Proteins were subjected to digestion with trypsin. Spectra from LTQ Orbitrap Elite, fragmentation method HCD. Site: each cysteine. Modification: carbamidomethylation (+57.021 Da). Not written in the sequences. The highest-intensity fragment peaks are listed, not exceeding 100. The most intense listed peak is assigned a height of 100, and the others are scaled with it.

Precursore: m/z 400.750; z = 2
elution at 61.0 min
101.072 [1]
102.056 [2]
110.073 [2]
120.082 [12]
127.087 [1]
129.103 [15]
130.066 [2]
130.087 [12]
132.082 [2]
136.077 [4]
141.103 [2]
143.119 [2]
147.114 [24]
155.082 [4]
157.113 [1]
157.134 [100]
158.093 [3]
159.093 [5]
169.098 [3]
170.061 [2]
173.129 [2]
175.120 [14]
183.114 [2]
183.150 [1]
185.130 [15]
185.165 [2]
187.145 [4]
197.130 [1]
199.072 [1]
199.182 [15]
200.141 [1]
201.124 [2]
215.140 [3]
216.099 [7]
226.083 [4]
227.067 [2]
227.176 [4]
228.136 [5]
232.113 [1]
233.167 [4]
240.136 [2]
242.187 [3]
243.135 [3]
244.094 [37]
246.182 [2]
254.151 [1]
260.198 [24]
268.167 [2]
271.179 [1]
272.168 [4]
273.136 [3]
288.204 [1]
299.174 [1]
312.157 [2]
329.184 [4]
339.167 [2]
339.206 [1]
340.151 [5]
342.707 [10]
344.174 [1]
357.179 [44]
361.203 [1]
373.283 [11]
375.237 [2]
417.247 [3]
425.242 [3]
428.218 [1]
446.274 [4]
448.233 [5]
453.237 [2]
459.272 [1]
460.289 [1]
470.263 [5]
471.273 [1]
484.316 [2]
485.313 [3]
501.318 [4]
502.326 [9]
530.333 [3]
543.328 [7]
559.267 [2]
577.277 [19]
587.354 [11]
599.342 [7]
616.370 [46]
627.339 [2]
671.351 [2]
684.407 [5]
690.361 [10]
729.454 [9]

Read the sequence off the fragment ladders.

At charge 2+, a precursor m/z of 400.750 gives a neutral mass of 799.485 Da.

y-ion series, C-terminus onward, starting at 19.018 (water plus a proton):
y1 147.114: +128.096 = K
y2 260.198: +113.084 = L/I
y3 373.283: +113.085 = L/I
y4 502.326: +129.043 = E
y5 616.370: +114.044 = N
y6 729.454: +113.084 = L/I
From the last y ion to the whole peptide (MH+): 71.04 = A

From a start of one proton (1.007), the b ions read from the N-terminal end:
b2 185.130: +184.123 = a gap that fits A + L/I (order open)
b3 299.174: +114.044 = N
b4 428.218: +129.044 = E
MH+ less water exceeds the last b ion by 354.26, corresponding to a gap, left open

Sequence matched: ALNELLK (theoretical mass 799.480 Da). These steps cannot tell L from I.

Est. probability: 0.99
Peaks accounted for: 157.134 a2; 616.370 y5; 357.179 int(LNE); 244.094 int(NE); 260.198 y2; 147.114 y1; 199.182 int(LL-CO); 185.130 b2; 129.103 y1-H2O; 130.087 y1-NH3; 373.283 y3; 729.454 y6; 502.326 y4; 599.342 y5-NH3; 216.099 int(NE-CO); 470.263 int(LNEL); 228.136 int(LN); 227.176 int(LL); 226.083 int(NE-H2O); 243.135 int(EL); 215.140 int(EL-CO); 242.187 y2-H2O; 102.056 Imm-E; 484.316 y4-H2O; 339.167 int(LNE-H2O); 428.218 b4; 299.174 b3; 200.141 int(LN-CO); 271.179 a3